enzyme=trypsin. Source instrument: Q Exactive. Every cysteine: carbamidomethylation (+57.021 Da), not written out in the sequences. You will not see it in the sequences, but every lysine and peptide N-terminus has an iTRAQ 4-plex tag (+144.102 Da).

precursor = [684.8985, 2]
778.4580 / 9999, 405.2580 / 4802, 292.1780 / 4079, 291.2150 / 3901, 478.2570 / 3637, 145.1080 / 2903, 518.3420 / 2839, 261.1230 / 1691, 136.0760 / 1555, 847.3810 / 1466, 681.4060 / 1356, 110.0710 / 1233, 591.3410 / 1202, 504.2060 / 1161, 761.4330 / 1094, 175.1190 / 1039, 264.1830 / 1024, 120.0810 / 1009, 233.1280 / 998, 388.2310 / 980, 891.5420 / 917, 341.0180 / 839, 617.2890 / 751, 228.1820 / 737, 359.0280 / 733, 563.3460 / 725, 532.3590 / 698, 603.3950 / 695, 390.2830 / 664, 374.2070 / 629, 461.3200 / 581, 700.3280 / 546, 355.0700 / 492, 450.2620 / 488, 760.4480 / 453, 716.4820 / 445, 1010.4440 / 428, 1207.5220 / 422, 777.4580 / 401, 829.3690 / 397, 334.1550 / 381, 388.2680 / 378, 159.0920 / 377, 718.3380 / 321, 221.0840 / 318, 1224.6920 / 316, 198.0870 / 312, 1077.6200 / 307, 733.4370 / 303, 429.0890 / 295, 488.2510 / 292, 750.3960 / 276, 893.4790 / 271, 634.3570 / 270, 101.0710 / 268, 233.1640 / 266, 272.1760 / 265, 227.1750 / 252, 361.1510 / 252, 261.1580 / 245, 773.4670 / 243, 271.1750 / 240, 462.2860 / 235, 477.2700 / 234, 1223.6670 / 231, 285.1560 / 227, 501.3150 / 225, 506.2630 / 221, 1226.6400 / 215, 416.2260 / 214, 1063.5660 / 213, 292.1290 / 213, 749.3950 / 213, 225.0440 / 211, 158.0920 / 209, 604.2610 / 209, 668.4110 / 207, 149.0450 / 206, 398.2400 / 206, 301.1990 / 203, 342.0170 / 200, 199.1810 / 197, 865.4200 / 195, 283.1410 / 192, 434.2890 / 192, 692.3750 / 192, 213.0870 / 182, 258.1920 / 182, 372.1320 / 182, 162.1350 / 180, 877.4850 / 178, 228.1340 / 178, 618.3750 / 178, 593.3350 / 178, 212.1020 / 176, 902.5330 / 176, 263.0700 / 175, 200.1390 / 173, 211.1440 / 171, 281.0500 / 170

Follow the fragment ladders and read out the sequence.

The neutral mass of the precursor (m/z 684.8985, 2+) is 1367.782 Da.

The y ions, taken from the C-terminus, build up from water plus a proton (19.018):
y1 291.2150: +272.1972 = K(+144.10)
y2 405.2580: +114.0430 = N
y3 518.3420: +113.0840 = L/I
y4 681.4060: +163.0640 = Y
y5 778.4580: +97.0520 = P
y6 891.5420: +113.0840 = L/I
y7 1077.6200: +186.0780 = W
Intact peptide (MH+) less the final y ion: 291.17 = F with the terminal +144.10

The b series is read from the N-terminus and starts from a proton (1.007):
b1 292.1780: +291.1707 = F with the terminal +144.10
b2 478.2570: +186.0790 = W
b3 591.3410: +113.0840 = L/I

Peptide matched to the spectrum: FWIPYINK, computed mass 1367.785 Da. These steps cannot tell L from I.

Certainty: very high
Explained peaks: [(778.4580, "y(5)+"), (405.2580, "y(2)+"), (292.1780, "b(1)+"), (291.2150, "y(1)+"), (478.2570, "b(2)+"), (145.1080, "whole tag"), (518.3420, "y(3)+"), (261.1230, "int(PY)"), (136.0760, "Imm-Y"), (681.4060, "y(4)+"), (591.3410, "b(3)+"), (761.4330, "y(5)-NH3+"), (264.1830, "a(1)+"), (120.0810, "Imm-F"), (233.1280, "int(PY-CO)"), (388.2310, "y(2)-NH3+"), (891.5420, "y(6)+"), (563.3460, "a(3)+"), (374.2070, "int(IPY)"), (450.2620, "a(2)+"), (159.0920, "Imm-W"), (1077.6200, "y(7)+"), (488.2510, "int(PYIN)"), (501.3150, "y(3)-NH3+"), (228.1340, "int(IN)"), (200.1390, "int(IN-CO)"), (211.1440, "int(IP)")]